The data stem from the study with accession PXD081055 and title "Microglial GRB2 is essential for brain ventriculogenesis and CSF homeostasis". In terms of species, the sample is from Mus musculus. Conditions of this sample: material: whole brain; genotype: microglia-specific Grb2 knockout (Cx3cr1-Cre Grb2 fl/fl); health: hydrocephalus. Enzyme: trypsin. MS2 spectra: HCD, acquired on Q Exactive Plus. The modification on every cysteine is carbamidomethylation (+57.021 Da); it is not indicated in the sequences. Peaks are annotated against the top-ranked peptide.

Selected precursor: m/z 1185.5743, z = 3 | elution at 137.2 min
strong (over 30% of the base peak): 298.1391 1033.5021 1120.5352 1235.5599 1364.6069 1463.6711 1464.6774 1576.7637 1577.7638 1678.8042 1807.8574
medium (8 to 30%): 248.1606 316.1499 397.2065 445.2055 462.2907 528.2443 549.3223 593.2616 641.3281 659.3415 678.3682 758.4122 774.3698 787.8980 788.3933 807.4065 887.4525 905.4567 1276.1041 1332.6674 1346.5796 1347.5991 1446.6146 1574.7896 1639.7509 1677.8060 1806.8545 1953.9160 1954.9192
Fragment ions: 787.90 [y14++] | 788.39 [y14++ 13C] | 1276.10 [y24++] | 1574.79 [y14] | 1576.76 [b16-H2O] | 1577.76 [b16-H2O 13C] | 1806.85 [b18]
Call: GGTSPYNTLIAESVGFN(deam)PSSPPVFNSPGSYREPK [35%]
Neutral mass: 3553.701 Da